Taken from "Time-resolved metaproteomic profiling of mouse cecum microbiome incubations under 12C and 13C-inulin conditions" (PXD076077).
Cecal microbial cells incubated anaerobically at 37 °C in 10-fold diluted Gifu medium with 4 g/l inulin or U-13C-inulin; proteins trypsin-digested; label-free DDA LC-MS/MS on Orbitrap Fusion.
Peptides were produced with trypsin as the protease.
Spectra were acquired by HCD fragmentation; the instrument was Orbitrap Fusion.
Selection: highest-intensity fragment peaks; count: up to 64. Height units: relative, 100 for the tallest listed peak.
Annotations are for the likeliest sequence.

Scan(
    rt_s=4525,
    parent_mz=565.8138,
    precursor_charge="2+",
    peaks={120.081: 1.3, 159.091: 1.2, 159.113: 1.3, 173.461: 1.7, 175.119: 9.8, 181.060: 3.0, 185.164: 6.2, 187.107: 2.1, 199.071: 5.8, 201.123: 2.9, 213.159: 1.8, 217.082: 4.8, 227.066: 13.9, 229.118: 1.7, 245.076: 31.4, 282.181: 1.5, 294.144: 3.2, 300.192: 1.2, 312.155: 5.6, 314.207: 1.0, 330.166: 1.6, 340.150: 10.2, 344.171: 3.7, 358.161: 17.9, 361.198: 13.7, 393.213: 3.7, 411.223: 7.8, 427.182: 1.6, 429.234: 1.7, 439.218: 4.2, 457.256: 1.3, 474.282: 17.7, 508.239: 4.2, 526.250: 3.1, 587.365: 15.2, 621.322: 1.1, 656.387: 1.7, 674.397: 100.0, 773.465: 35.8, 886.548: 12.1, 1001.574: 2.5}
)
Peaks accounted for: 175.119 [y1], 361.198 [y2], 474.282 [y3], 587.365 [y4], 674.397 [y5], 773.465 [y6], 886.548 [y7], 1001.574 [y8], 245.076 [b2], 358.161 [b3], 344.171 [y2-NH3], 457.256 [y3-NH3], 656.387 [y5-H2O], 227.066 [b2-H2O], 340.150 [b3-H2O], 439.218 [b4-H2O], 526.250 [b5-H2O], 217.082 [a2], 330.166 [a3], 159.113 [internal-VS-CO], 185.164 [internal-LV-CO], 187.107 [internal-VS], 201.123 [internal-SL], 213.159 [internal-LV], 229.118 [internal-DL], 282.181 [internal-LVS-H2O], 300.192 [internal-LVS], 314.207 [internal-SLL], 159.091 [imm. W]
Shortlist:
  EDLVSLLWR 99%
PTMs: none; Precursor mass error: -0.1 ppm; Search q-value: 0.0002; Order not shown by the fragments: none